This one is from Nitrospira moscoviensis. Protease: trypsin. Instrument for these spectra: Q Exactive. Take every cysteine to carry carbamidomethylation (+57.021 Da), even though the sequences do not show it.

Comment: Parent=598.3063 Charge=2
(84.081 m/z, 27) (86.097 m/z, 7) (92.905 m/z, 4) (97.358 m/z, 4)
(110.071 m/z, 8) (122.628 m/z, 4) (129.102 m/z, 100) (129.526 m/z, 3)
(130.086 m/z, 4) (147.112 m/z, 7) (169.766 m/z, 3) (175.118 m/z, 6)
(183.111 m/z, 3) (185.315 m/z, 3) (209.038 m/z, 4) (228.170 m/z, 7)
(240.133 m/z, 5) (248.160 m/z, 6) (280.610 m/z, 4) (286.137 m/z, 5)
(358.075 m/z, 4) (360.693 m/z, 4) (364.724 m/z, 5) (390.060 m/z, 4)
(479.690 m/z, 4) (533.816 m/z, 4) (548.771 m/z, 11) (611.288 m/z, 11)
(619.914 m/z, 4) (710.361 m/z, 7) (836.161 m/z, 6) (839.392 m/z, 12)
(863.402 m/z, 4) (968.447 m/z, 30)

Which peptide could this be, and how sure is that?
VKEEVWSYR (very high)

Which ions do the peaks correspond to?
175.118 [y1], 611.288 [y4], 710.361 [y5], 839.392 [y6], 968.447 [y7], 548.771 [y8++], 228.170 [b2], 84.081 [K-NH3 immonium]

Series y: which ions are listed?
y1, y4, y5, y6, y7 and y8.

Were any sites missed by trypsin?
1 (after K2).

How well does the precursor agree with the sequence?
Calculated m/z: 598.3089; error: -4.4 ppm.

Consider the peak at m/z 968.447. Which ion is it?
The annotation at m/z 968.447 is y7, which stands for the last 7 residues (EEVWSYR), charge 1+.